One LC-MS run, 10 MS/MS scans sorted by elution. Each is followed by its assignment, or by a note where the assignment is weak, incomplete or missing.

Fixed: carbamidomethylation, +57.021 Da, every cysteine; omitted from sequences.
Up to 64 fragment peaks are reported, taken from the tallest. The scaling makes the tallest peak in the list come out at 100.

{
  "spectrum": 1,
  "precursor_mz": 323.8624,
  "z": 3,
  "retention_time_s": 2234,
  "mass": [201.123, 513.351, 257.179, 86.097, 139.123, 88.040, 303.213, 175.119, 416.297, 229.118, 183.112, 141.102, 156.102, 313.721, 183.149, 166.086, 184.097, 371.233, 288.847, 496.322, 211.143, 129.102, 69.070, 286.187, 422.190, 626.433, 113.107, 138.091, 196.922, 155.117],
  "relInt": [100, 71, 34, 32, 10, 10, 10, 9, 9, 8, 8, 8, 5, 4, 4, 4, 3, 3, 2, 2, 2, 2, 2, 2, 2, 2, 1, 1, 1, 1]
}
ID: DLDIPIKR
P(correct): 99%
Other possibilities: none
Fragment annotation:
  86.097 imm. L/I
  88.040 a1
  175.119 y1
  183.149 int. IP-CO
  201.123 a2
  211.143 int. IP
  229.118 b2
  257.179 y4^2
  286.187 y2-NH3
  303.213 y2
  313.721 y5^2
  371.233 y6^2
  416.297 y3
  496.322 y4-NH3
  513.351 y4
  626.433 y5

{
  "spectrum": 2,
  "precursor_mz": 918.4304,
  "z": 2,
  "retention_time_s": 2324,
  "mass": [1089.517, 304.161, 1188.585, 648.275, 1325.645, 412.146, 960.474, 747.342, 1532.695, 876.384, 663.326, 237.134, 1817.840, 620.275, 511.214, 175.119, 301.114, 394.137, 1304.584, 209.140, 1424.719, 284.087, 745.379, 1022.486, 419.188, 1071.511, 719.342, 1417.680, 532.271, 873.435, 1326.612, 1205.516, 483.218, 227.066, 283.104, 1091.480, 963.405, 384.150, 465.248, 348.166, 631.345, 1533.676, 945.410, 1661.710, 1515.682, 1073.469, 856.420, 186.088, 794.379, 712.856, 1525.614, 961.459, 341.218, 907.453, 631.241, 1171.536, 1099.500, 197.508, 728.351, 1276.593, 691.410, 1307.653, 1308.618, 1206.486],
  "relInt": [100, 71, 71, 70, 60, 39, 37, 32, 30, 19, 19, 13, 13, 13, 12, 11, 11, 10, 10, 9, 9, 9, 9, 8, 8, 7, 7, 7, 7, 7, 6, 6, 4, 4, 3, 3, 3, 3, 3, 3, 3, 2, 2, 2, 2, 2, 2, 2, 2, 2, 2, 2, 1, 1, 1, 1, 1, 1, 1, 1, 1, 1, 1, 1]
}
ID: ENGQ[-17.0265]VHVESQNVLDER
P(correct): 60%
Other possibilities: EN[-17.0265]GQVHVESQNVLDER, probability 10%
The fragments leave the site open.
Fragment annotation for the first candidate:
  175.119 y1
  209.140 int. VH-CO
  227.066 b2-NH3
  237.134 int. VH
  283.104 b3-H2O
  284.087 b3-NH3
  301.114 b3
  304.161 y2
  348.166 int. Q[-17.0265]VH
  384.150 a4
  394.137 b4-H2O
  412.146 b4
  419.188 y3
  465.248 int. VHVE
  483.218 a5
  511.214 b5
  532.271 y4
  620.275 a6
  631.241 b6-NH3
  631.345 y5
  648.275 b6
  663.326 y11^2
  712.856 y12^2
  719.342 a7
  728.351 y6-NH3
  745.379 y6
  747.342 b7
  856.420 y7-NH3
  873.435 y7
  876.384 b8
  945.410 b9-H2O
  960.474 y8
  1071.511 y9-H2O
  1073.469 b10-H2O
  1089.517 y9
  1091.480 b10
  1188.585 y10
  1205.516 b11
  1276.593 a12
  1304.584 b12
  1308.618 y11-NH3
  1325.645 y11
  1417.680 b13
  1424.719 y12
  1515.682 b14-NH3
  1532.695 b14

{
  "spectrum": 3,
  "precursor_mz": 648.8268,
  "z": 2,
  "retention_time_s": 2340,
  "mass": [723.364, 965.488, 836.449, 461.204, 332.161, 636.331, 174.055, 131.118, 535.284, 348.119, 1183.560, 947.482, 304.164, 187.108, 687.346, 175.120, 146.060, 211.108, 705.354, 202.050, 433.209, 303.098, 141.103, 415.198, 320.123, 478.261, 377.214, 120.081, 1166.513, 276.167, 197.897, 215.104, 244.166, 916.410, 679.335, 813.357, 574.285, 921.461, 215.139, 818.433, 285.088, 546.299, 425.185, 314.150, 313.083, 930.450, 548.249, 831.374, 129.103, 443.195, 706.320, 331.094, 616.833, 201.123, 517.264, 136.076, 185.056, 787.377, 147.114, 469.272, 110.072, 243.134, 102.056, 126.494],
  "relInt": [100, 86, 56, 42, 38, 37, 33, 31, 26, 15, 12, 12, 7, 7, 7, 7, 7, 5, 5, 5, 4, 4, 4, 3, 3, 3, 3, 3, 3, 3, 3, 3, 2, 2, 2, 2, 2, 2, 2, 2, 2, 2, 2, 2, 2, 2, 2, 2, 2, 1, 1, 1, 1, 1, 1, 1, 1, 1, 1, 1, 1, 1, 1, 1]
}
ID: LW[+31.9898]ELSTGTTTR
P(correct): 90%
Other possibilities: none
Fragment annotation:
  102.056 imm. E
  175.120 y1
  201.123 int. LS
  215.139 int. EL-CO
  243.134 int. EL
  276.167 y2
  304.164 a2
  314.150 b2-H2O
  320.123 int. W[+31.9898]E-CO
  332.161 b2
  348.119 int. W[+31.9898]E
  377.214 y3
  433.209 a3
  443.195 b3-H2O
  461.204 b3
  478.261 y4
  535.284 y5
  574.285 b4
  636.331 y6
  705.354 y7-H2O
  723.364 y7
  818.433 y8-H2O
  836.449 y8
  947.482 y9-H2O
  965.488 y9
  1183.560 y10

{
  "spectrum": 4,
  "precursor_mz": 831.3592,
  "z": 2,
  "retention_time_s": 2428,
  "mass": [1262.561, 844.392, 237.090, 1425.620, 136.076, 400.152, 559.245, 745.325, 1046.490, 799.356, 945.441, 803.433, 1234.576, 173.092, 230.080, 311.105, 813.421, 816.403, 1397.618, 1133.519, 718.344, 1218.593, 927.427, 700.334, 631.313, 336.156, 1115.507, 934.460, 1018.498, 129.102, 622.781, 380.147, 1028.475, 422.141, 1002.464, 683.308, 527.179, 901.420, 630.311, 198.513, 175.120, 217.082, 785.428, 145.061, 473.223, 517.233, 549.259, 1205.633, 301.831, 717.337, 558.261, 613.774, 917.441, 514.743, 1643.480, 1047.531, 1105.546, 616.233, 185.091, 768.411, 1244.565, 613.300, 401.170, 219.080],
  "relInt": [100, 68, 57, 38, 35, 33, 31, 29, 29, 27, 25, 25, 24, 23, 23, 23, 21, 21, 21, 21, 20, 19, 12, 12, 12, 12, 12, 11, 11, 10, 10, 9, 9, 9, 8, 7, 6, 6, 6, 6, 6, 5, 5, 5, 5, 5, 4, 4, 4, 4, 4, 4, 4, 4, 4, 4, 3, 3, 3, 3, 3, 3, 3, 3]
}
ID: TGREDWVTTSEYM[+15.9949]A
P(correct): 99%
Other possibilities: none
Fragment annotation:
  136.076 imm. Y
  173.092 y2-CH4SO
  217.082 int. SE
  219.080 y2-H2O
  237.090 y2
  311.105 int. YM[+15.9949]
  336.156 y3-CH4SO
  380.147 int. SEY
  400.152 y3
  473.223 b8^2
  514.743 b9-H2O^2
  527.179 int. SEYM[+15.9949]
  558.261 b10-H2O^2
  559.245 b5
  622.781 b11-H2O^2
  745.325 b6
  799.356 p-CH4SO^2
  816.403 a7
  844.392 b7
  917.441 a8
  927.427 b8-H2O
  945.441 b8
  1018.498 a9
  1028.475 b9-H2O
  1046.490 b9
  1115.507 b10-H2O
  1133.519 b10
  1262.561 b11
  1425.620 b12

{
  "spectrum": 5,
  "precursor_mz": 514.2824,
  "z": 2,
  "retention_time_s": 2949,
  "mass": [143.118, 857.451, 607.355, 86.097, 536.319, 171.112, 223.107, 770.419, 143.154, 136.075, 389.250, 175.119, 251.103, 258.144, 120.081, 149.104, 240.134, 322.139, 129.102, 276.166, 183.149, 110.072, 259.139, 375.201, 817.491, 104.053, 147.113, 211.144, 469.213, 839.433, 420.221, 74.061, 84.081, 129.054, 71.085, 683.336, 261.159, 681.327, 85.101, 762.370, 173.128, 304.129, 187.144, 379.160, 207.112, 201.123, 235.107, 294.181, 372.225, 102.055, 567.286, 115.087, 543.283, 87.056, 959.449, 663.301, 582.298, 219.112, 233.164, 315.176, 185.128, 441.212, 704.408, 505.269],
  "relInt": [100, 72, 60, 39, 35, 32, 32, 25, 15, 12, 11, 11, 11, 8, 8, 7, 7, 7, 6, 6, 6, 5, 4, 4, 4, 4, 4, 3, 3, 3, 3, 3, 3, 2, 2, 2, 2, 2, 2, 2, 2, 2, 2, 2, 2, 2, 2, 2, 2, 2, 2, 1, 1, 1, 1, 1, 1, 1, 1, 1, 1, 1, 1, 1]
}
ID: GISYAFITR
P(correct): 99%
Other possibilities: none
Fragment annotation:
  74.061 imm. T
  86.097 imm. L/I
  120.081 imm. F
  136.075 imm. Y
  143.118 a2
  171.112 b2
  173.128 int. IS-CO
  175.119 y1
  201.123 int. IS
  207.112 int. YA-CO
  219.112 int. AF
  223.107 int. SY-CO
  233.164 int. FI-CO
  235.107 int. YA
  240.134 b3-H2O
  251.103 int. SY
  258.144 b3
  259.139 y2-NH3
  261.159 int. FI
  276.166 y2
  304.129 int. SYA-H2O
  322.139 int. SYA
  372.225 y3-NH3
  389.250 y3
  420.221 y7-H2O^2
  536.319 y4
  607.355 y5
  770.419 y6
  839.433 y7-H2O
  857.451 y7

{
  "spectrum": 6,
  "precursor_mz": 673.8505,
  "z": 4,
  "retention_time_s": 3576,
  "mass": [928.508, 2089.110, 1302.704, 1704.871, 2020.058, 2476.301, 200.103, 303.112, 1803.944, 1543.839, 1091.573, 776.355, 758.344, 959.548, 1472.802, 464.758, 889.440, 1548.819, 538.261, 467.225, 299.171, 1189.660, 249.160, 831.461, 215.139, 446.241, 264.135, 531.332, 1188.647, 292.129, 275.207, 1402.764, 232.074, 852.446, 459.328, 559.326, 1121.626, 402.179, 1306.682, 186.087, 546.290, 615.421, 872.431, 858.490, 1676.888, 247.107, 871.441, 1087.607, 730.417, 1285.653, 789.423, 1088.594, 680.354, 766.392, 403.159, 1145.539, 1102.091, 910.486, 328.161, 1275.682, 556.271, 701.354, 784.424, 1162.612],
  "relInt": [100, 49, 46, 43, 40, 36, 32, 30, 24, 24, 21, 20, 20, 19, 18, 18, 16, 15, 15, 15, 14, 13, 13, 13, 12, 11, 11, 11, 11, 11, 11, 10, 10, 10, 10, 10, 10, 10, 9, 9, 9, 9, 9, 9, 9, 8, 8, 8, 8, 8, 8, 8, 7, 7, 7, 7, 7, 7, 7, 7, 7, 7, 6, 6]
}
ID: ELGQGAYGIVCAAVNTQTNEGVAIKK isolated at M+1
P(correct): 99%
Other possibilities: none
Fragment annotation:
  215.139 a2
  275.207 y2
  292.129 int. GAY
  299.171 int. LGQ
  303.112 int. CAA
  402.179 int. VCAA
  459.328 y4
  467.225 b5-H2O
  538.261 b6-H2O
  556.271 b6
  615.421 y6
  758.344 b8-H2O
  776.355 b8
  852.446 y16^2
  889.440 b9
  959.548 y9
  1087.607 y10
  1188.647 y11
  1189.660 y11 M+1
  1302.704 y12
  1472.802 y14
  1543.839 y15

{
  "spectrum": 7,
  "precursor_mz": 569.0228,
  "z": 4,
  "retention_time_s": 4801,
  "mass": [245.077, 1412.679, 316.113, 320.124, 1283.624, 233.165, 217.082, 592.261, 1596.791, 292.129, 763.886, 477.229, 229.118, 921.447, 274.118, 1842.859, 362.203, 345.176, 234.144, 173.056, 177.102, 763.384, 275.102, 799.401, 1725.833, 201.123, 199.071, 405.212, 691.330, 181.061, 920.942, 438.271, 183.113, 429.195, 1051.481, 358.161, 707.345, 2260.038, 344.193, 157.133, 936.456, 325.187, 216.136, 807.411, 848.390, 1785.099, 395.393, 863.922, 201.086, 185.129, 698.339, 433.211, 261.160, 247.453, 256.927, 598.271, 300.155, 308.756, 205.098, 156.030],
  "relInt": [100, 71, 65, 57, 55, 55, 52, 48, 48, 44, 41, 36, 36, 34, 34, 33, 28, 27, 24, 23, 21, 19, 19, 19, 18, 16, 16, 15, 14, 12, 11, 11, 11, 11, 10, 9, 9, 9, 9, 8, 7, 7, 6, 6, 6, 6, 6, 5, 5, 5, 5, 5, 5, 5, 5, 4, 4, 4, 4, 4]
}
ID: N[+0.9840]GFIDEALEGLREHVDDQSK
P(correct): 95%
Other possibilities: none
Fragment annotation:
  156.030 b2-NH3
  157.133 int. AL-CO
  173.056 b2
  177.102 int. GF-CO
  185.129 int. AL
  201.086 int. EA
  201.123 int. ID-CO
  205.098 int. GF
  216.136 y2-H2O
  217.082 int. DE-CO
  229.118 int. ID
  233.165 int. FI-CO
  234.144 y2
  245.077 int. DE
  261.160 int. FI
  292.129 a3
  300.155 int. LEG
  316.113 int. DEA
  320.124 b3
  344.193 y3-H2O
  345.176 y3-NH3
  358.161 int. IDE
  362.203 y3
  405.212 a4
  429.195 int. IDEA
  433.211 b4
  477.229 y4
  592.261 y5
  691.330 y6
  698.339 y12-NH3^2
  763.384 y13^2
  920.942 y16^2
  1283.624 y11
  1412.679 y12
  1596.791 y14
  1725.833 y15

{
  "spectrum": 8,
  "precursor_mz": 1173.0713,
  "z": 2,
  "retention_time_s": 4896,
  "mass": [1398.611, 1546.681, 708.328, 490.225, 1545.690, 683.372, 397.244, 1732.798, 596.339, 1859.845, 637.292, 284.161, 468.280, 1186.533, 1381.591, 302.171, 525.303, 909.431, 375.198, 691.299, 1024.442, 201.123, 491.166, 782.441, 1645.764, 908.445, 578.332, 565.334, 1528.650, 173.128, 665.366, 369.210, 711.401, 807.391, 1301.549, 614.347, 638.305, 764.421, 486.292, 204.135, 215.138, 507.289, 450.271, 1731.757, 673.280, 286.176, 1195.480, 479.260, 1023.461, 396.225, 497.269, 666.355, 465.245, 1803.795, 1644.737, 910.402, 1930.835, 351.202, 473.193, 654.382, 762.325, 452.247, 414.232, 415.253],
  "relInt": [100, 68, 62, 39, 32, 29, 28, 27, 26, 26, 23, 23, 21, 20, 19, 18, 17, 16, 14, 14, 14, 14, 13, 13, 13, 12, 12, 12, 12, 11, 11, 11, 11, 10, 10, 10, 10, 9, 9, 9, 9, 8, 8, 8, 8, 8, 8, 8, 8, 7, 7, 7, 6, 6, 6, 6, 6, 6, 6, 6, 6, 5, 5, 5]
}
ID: TVTLAGASVFPDYDTVAFN[+0.9840]GNGK
P(correct): 95%
Other possibilities: none
Fragment annotation:
  173.128 a2
  201.123 b2
  204.135 y2
  215.138 int. TL
  284.161 b3-H2O
  286.176 int. TLA
  302.171 b3
  375.198 y4
  397.244 b4-H2O
  415.253 b4
  468.280 b5-H2O
  473.193 y5-NH3
  486.292 b5
  490.225 y5
  525.303 b6-H2O
  596.339 b7-H2O
  614.347 b7
  637.292 y6
  683.372 b8-H2O
  691.299 y7-NH3
  708.328 y7
  782.441 b9-H2O
  807.391 y8
  908.445 y9
  1023.461 y10
  1186.533 y11
  1301.549 y12
  1381.591 y13-NH3
  1398.611 y13
  1528.650 y14-NH3
  1545.690 y14
  1644.737 y15
  1731.757 y16
  1859.845 y18

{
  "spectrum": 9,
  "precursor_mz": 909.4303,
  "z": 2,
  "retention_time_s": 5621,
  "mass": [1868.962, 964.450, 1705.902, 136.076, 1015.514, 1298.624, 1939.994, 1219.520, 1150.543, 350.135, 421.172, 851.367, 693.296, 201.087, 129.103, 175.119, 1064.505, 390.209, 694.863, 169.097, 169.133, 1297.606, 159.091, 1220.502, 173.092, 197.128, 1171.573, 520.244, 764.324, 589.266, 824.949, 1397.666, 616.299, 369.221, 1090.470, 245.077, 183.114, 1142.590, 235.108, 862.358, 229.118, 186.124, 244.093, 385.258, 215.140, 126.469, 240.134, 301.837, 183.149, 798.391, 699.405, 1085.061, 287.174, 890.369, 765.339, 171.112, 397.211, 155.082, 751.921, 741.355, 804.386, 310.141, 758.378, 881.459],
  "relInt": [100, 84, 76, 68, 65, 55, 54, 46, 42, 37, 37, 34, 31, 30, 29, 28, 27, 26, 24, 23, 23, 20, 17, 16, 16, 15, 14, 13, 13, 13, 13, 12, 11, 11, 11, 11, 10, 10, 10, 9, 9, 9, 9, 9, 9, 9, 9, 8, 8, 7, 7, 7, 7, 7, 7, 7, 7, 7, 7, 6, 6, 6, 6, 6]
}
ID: DAYAVFSVISAGMDAGSR isolated at M+1
P(correct): 99%
Other possibilities: none
Fragment annotation:
  136.076 imm. Y
  175.119 y1
  244.093 int. DAG
  350.135 b3
  390.209 y4
  421.172 b4
  520.244 b5
  693.296 y7
  851.367 y9
  964.450 y10
  1150.543 y12
  1297.606 y13

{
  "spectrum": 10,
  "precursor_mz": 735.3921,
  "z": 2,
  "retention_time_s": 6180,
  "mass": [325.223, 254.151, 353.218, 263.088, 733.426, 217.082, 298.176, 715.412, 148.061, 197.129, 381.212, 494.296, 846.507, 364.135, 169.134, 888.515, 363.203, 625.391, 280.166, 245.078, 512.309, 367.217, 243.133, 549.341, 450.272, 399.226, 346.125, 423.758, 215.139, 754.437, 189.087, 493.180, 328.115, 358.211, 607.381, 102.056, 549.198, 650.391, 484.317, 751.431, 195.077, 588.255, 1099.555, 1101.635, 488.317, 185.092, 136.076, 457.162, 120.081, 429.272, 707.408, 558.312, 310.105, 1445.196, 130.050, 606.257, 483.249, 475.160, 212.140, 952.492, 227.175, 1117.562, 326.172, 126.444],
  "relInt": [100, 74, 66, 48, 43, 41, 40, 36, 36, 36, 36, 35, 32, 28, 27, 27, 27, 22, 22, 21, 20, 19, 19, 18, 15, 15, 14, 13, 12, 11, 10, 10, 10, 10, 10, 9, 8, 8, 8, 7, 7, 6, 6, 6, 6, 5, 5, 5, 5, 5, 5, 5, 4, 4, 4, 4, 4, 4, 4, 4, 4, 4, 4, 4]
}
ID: [+26.0157]-LGGVPVTTLLETDE
P(correct): 90%
Other possibilities: none
Fragment annotation:
  102.056 imm. E
  130.050 y1-H2O
  148.061 y1
  169.134 a2
  189.087 int. TD-CO
  197.129 b2
  215.139 int. TL
  217.082 int. TD
  227.175 int. LL
  243.133 int. LE
  245.078 y2-H2O
  254.151 b3
  263.088 y2
  280.166 int. PVT-H2O
  298.176 int. PVT
  325.223 a4
  346.125 y3-H2O
  353.218 b4
  364.135 y3
  399.226 int. PVTT
  429.272 int. TTLL
  450.272 b5
  493.180 y4
  512.309 int. PVTTL
  549.341 b6
  588.255 y5-H2O
  606.257 y5
  625.391 int. PVTTLL
  650.391 b7
  733.426 b8-H2O
  751.431 b8
  846.507 b9-H2O
  1099.555 y10-H2O
  1117.562 y10

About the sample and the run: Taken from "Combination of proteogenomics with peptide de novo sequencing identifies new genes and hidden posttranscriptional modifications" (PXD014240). Organism of origin: Sordaria macrospora. Sample conditions: strain: R19027 (wild type); genotype: wild type; genome: PRJNA391581; material: mycelium; time: 7 days; medium: BMM liquid medium; method: trypsin digestion, pH 8. Enzyme used for proteolysis: trypsin.